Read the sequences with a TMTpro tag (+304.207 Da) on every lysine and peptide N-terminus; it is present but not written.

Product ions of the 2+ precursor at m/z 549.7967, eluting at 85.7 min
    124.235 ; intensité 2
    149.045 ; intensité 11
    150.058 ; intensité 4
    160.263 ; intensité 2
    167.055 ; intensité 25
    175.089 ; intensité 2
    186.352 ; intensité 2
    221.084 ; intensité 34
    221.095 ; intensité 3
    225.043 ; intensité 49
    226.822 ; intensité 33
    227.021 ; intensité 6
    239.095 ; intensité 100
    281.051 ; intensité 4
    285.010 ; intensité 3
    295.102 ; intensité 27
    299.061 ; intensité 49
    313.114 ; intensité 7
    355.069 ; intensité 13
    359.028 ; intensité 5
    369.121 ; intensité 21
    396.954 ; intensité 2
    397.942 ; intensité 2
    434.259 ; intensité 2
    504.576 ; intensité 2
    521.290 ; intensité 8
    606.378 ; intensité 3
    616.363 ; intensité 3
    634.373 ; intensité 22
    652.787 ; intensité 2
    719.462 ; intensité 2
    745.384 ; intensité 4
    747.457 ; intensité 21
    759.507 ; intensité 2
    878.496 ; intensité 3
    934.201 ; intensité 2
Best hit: ESLLMAM, probability 85%
Modified residues: only the fixed ones; Error: +0.3 ppm; Backbone bonds with an ion: 6 of 6; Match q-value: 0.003; Measured neutral mass: 1097.579 Da; Peptide ends: one end was not made by the enzyme; Residues whose order the peaks leave open: none
Peak assignments: 150.058 [y1]; 221.095 [y2]; 434.259 [b1]; 521.290 [b2]; 606.378 [a3]; 616.363 [b3-H2O]; 634.373 [b3]; 719.462 [a4]; 747.457 [b4]; 878.496 [b5]

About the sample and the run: The digestion used trypsin. The experiment used Orbitrap Fusion Lumos as its mass spectrometer.